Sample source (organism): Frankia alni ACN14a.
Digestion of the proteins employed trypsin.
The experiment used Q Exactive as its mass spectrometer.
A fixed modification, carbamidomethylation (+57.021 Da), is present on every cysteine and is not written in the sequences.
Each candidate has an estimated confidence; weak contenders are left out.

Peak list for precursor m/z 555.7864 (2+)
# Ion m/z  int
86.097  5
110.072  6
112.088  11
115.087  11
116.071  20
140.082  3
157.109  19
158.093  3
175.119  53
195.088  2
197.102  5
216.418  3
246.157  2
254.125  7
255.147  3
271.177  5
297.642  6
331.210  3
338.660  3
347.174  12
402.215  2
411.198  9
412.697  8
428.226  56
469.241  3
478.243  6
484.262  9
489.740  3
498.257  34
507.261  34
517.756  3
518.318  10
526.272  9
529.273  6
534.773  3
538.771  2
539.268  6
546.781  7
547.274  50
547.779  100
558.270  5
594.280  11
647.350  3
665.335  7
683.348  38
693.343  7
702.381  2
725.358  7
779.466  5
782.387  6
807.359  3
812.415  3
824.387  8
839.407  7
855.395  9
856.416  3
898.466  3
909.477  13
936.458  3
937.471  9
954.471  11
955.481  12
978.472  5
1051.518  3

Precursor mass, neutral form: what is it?
1109.558 Da; that is (m/z − 1.00728) times 2.

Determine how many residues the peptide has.
Residues: 11.

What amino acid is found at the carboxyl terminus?
It is proline (P).

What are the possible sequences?
RVGDEPAGGRP
Certainty: very high, 99%

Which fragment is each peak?
112.088: imm. R-17; 116.071: y(1); 255.147: y(2)-17; 411.198: b(4)-17; 428.226: b(4); 489.740: b(10)-17^2+; 498.257: b(10)^2+; 539.268: b(5)-18; 546.781: parent-18^2+; 547.274: parent-17^2+; 665.335: y(7)-18; 683.348: y(7); 725.358: b(7); 782.387: b(8); 839.407: b(9); 855.395: y(9); 936.458: y(10)-18; 954.471: y(10); 978.472: b(10)-17
Probably mixed in: RGNHEVMIR [z=2] - 175.119: y(1); 594.280: b(5); 693.343: b(6); 824.387: b(7); 937.471: b(8); 955.481: y(8)